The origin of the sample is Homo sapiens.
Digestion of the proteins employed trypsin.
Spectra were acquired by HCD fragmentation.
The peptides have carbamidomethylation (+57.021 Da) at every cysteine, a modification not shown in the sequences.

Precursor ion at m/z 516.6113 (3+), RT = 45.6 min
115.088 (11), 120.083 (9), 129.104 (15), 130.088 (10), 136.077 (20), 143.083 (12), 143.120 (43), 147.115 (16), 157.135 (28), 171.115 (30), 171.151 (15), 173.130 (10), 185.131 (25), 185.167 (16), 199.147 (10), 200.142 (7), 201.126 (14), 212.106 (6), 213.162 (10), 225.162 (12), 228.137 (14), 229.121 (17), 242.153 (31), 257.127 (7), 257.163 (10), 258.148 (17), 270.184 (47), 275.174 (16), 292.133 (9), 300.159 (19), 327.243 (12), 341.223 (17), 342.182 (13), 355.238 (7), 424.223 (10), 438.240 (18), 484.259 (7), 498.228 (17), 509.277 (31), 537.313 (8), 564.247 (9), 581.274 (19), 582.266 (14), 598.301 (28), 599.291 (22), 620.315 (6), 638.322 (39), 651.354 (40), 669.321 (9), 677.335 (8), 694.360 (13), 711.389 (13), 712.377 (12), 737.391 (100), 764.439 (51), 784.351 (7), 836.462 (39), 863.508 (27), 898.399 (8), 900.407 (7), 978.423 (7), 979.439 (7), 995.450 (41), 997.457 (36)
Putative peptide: AANLNN(deam)LVVEAYQK
Reliability: 0.80
Close rivals: AANLN(deam)NLVVEAYQK [0.10]; AANLNNLVVEAYQK picked at isotope +1 [0.05]
Protein match: Integrin beta-8 (ITGB8, P26012) | Location: 370-383 | Taxon: Homo sapiens | Neutral mass: 1546.812 Da
Fragment annotation, assuming the first:
115.088 11 a2
120.083 9 unknown
129.104 15 y1-H2O
130.088 10 y1-NH3
136.077 20 Imm-Y
143.083 12 b2
143.120 43 unknown
147.115 16 y1
157.135 28 unknown
171.115 30 unknown
171.151 15 unknown
173.130 10 unknown
185.131 25 unknown
185.167 16 unknown
199.147 10 unknown
200.142 7 unknown
201.126 14 unknown
212.106 6 unknown
213.162 10 unknown
225.162 12 unknown
228.137 14 unknown
229.121 17 unknown
242.153 31 unknown
257.127 7 b3
257.163 10 y2-H2O
258.148 17 y2-NH3
270.184 47 unknown
275.174 16 y2
292.133 9 unknown
300.159 19 int VEA
327.243 12 unknown
341.223 17 unknown
342.182 13 int NLN
355.238 7 unknown
424.223 10 unknown
438.240 18 y3
484.259 7 b5
498.228 17 unknown
509.277 31 y4
537.313 8 unknown
564.247 9 unknown
581.274 19 b6-H2O
582.266 14 unknown
598.301 28 unknown
599.291 22 b6
620.315 6 y5-H2O
638.322 39 y5
651.354 40 unknown
669.321 9 unknown
677.335 8 unknown
694.360 13 b7-H2O
711.389 13 unknown
712.377 12 b7
737.391 100 y6
764.439 51 unknown
784.351 7 unknown
836.462 39 y7
863.508 27 unknown
898.399 8 unknown
900.407 7 unknown
978.423 7 unknown
979.439 7 unknown
995.450 41 unknown
997.457 36 unknown